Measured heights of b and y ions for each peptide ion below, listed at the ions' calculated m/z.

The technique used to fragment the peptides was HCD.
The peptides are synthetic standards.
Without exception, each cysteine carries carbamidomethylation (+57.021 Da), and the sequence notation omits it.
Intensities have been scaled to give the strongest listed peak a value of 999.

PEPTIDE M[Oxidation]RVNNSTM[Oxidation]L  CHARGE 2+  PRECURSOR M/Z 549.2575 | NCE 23
819.378; 999 "b_7+"
517.255; 928 "b_4+"
279.137; 864 "y_2+"
483.710; 365 "b_8++"
718.330; 303 "b_6+"
631.298; 268 "b_5+"
966.413; 207 "b_8+"
380.185; 180 "y_3+"
467.217; 90 "y_4+"
403.212; 85 "b_3+"
410.193; 76 "b_7++"
304.144; 60 "b_2+"
794.371; 45 "y_7+"
132.102; 43 "y_1+"
695.303; 42 "y_6+"
581.260; 34 "y_5+"
359.669; 20 "b_6++"
316.153; 12 "b_5++"

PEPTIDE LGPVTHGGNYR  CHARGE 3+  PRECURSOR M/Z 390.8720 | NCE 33
566.268; 999 "y_5+"
352.167; 897 "y_6++"
703.327; 647 "y_6+"
804.375; 597 "y_7+"
402.691; 574 "y_7++"
175.119; 435 "y_1+"
529.262; 304 "y_10++"
500.752; 211 "y_9++"
903.443; 209 "y_8+"
452.225; 209 "y_3+"
171.113; 195 "b_2+"
509.247; 144 "y_4+"

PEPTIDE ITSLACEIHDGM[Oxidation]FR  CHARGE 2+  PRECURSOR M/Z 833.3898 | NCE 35
778.330; 999 "y_6+"
526.244; 778 "y_4+"
175.119; 722 "y_1+"
1180.487; 687 "y_9+"
215.139; 623 "b_2+"
302.171; 619 "b_3+"
641.271; 591 "y_5+"
1251.525; 577 "y_10+"
891.414; 478 "y_7+"
726.324; 422 "y_12++"
626.266; 401 "y_10++"
322.187; 357 "y_2+"
1020.457; 349 "y_8+"
776.848; 187 "y_13++"
682.808; 166 "y_11++"
590.747; 145 "y_9++"
486.292; 104 "b_5+"

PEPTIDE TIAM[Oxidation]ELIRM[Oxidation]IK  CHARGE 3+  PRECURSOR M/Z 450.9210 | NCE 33
568.812; 999 "y_9++"
147.113; 332 "y_1+"
918.544; 306 "y_7+"
215.139; 233 "b_2+"
676.417; 180 "y_5+"
789.502; 143 "y_6+"
533.293; 142 "y_8++"
563.333; 136 "y_4+"
459.776; 125 "y_7++"
625.354; 77 "y_10++"
260.197; 66 "y_2+"
395.254; 64 "y_6++"
944.523; 32 "b_8+"

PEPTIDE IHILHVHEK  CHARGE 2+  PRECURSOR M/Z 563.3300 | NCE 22
875.510; 999 "y_7+"
251.150; 931 "b_2+"
506.788; 696 "y_8++"
762.426; 502 "y_6+"
364.234; 480 "b_3+"
649.342; 272 "y_5+"
490.277; 189 "b_8++"
276.155; 172 "y_2+"
477.318; 162 "b_4+"
413.214; 150 "y_3+"
850.505; 128 "b_7+"
713.446; 106 "b_6+"
147.113; 95 "y_1+"
979.547; 53 "b_8+"